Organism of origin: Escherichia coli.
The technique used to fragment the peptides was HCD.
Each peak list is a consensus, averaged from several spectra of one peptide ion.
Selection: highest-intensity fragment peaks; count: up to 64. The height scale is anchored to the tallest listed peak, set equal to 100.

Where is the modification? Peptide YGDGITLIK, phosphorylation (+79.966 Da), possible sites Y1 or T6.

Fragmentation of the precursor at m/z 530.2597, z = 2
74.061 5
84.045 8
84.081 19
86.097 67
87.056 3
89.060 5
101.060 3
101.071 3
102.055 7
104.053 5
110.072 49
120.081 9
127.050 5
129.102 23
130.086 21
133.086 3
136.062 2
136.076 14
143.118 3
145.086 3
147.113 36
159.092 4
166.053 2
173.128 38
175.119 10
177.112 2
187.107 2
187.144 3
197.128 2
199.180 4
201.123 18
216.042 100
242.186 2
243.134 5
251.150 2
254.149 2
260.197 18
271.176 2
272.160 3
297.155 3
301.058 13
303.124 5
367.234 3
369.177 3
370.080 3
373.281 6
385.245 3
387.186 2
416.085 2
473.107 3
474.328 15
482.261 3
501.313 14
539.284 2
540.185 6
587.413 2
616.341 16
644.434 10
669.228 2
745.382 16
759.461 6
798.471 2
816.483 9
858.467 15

The site of modification is Y1; the peptide is Y(+79.97)GDGITLIK. b2 at 301.058, y4 at 474.328 and y6 at 644.434 can be matched with the modification on Y1, but not with it on T6.

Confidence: 99%
Peaks accounted for: y1 147.11 | y2 260.20 | y3 373.28 | y4 474.33 | y5 587.41 | y6 644.43 | y7 759.46 | y8 816.48 | b2 301.06 | b3 416.09 | b4 473.11 | y1-H2O 129.10 | y1-NH3 130.09 | y2-H2O 242.19 | y8-H2O 798.47 | b6-H2O 669.23 | a1 216.04 | internal-GIT-H2O 254.15 | internal-GIT 272.16 | internal-GITL 385.25 | internal-DGIT 387.19 | immonium T 74.06 | immonium K-NH3 84.08 | immonium L/I 86.10 | immonium Y 136.08